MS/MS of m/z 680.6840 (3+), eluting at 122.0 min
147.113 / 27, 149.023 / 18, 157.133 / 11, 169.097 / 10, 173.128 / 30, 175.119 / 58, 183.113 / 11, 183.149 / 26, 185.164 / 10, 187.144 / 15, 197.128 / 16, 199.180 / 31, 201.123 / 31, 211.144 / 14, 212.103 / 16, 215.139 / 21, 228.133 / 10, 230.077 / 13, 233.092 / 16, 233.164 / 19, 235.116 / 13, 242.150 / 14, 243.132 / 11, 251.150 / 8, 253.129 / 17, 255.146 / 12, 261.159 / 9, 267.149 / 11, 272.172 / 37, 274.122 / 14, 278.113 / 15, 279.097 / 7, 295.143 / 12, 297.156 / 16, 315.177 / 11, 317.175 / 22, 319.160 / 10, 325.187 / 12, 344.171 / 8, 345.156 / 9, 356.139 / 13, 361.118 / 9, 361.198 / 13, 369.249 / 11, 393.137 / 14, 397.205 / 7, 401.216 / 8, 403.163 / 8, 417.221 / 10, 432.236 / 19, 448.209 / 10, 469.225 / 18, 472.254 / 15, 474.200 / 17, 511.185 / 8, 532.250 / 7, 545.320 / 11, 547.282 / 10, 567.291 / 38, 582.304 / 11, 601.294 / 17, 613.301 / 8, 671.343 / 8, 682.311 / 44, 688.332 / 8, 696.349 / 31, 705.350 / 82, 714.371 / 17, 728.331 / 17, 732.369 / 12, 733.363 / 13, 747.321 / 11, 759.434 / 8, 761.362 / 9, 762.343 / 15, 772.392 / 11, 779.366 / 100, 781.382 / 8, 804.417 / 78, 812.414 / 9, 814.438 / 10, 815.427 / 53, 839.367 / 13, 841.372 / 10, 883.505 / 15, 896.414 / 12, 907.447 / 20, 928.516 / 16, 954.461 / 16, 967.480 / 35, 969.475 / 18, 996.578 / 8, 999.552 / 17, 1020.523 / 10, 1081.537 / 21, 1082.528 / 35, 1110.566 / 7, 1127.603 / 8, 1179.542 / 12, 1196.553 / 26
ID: SMHLLNPNLQIPN(deam)GYATR
Estimated probability: 0.90
Other candidates: none
Calculated monoisotopic mass: 2039.0258 Da; Protein: Uncharacterized protein (A0A3Q0KHR9); Observed mass: 2039.030 Da; Stretches of unproven order: S1-H3, Q10-I11, G14-T17
Assigned peaks: {"175.12": "y1+", "567.29": "y5+", "682.31": "y6+", "779.37": "y7+", "356.14": "b3+", "469.23": "b4+", "235.12": "b4++", "582.30": "b5+", "696.35": "b6+", "397.21": "b7++", "907.45": "b8+", "1020.52": "b9+", "761.36": "y7-H2O+", "762.34": "y7-NH3+", "671.34": "b12-NH3++", "325.19": "internal LNP"}

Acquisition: Species sampled: Schistosoma mansoni. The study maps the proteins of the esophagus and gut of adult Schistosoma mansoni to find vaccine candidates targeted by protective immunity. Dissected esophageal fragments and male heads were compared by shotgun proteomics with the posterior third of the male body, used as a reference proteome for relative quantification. Experimental condition: material: male posterior third (back end); time: adult, 45 days after mouse infection; sex: male. Proteins were digested with trypsin.